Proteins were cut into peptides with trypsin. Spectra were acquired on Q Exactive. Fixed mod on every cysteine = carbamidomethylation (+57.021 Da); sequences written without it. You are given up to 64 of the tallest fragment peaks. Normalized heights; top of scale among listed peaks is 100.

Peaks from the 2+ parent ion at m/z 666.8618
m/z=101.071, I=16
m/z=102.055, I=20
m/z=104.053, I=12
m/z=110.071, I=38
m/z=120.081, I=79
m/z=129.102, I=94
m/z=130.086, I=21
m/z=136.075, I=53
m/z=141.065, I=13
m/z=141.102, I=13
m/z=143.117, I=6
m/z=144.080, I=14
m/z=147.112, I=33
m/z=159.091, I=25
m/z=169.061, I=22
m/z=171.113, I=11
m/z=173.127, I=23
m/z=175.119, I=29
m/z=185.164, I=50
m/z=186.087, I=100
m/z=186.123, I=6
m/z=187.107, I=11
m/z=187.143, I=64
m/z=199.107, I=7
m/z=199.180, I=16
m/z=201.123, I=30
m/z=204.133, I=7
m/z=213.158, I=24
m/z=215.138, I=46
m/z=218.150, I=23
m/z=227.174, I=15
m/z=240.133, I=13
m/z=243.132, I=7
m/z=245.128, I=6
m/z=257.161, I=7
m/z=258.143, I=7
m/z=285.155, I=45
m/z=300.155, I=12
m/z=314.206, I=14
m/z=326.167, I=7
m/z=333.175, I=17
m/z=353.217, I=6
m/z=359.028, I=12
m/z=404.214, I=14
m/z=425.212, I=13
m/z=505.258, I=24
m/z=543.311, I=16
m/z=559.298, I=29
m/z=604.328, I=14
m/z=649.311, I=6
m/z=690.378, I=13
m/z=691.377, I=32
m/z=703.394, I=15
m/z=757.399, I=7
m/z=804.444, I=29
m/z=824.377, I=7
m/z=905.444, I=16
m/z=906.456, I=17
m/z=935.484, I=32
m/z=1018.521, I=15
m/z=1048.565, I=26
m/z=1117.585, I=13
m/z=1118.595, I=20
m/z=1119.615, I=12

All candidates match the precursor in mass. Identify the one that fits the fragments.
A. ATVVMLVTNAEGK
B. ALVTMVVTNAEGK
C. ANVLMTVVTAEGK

Best fit: C
b and y ions that find a matching peak: 4 for A, 4 for B and 12 for C.

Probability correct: 99%
Fragment assignments:
102.055,E immonium
104.053,M immonium
129.102,y1-H2O+
130.086,y1-NH3+
147.112,y1+
169.061,b2-NH3+
186.087,b2+
186.123,y2-H2O+
187.107,y2-NH3+
204.133,y2+
257.161,a3+
285.155,b3+
333.175,y3+
404.214,y4+
505.258,y5+
604.328,y6+
703.394,y7+
804.444,y8+
935.484,y9+
1048.565,y10+